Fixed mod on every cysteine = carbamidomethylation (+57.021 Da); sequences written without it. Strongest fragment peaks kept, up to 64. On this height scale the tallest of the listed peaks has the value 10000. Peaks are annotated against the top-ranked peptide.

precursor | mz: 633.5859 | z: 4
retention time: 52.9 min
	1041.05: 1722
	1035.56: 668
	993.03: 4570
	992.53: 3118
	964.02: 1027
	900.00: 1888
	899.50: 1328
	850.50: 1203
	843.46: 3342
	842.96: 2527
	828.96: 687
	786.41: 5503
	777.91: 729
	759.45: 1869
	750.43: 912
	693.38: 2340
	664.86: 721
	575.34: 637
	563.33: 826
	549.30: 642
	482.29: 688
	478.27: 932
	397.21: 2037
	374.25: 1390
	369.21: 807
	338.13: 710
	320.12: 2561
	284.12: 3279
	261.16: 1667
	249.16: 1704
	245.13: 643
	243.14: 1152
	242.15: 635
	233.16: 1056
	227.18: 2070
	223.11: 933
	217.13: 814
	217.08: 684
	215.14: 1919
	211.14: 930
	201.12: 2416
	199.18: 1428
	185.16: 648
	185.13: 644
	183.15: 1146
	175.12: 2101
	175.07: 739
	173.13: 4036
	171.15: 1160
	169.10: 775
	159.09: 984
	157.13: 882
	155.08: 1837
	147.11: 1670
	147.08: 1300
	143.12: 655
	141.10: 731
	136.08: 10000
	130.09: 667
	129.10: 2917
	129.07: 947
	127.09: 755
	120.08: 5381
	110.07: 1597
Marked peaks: y1+ = 175.12, y4+ = 563.33, y6+ = 759.45, y8+ = 1035.56, y10++ = 664.86, y11++ = 693.38, y12++ = 786.41, y13++ = 842.96, y14++ = 899.50, y15++ = 964.02, y16++ = 992.53, y17++ = 1041.05, y18++++ = 549.30, b2+ = 175.07, b3+ = 338.13, y12-NH3++ = 777.91, b3-H2O+ = 320.12, a2+ = 147.08, int(PG-CO) = 127.09, int(PG) = 155.08, int(LP-CO) = 183.15, int(LL-CO) = 199.18, int(LP) = 211.14, int(EL-CO) = 215.14, int(LL) = 227.18, int(LF-CO) = 233.16, int(EL) = 243.14, int(LF) = 261.16, int(PGE) = 284.12, int(LPGE) = 397.21, Imm-H = 110.07, Imm-F = 120.08, Imm-Y = 136.08, Imm-W = 159.09, y13++ isotope = 843.46, y14++ isotope = 900.00, y16++ isotope = 993.03
Interpretation: SSYLPGELLWGHRFEPVLFQR
Conf.: very strong
Mass error: +0.9 ppm | Explained intensity: 72% | Cleavages seen: 14 of 20 | Residues whose order the peaks leave open: H12-R13, F14-E15, P16-V17, L18-Q20

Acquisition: The sample: run type: standard. The fragmentation method was HCD. Material: synthetic peptides.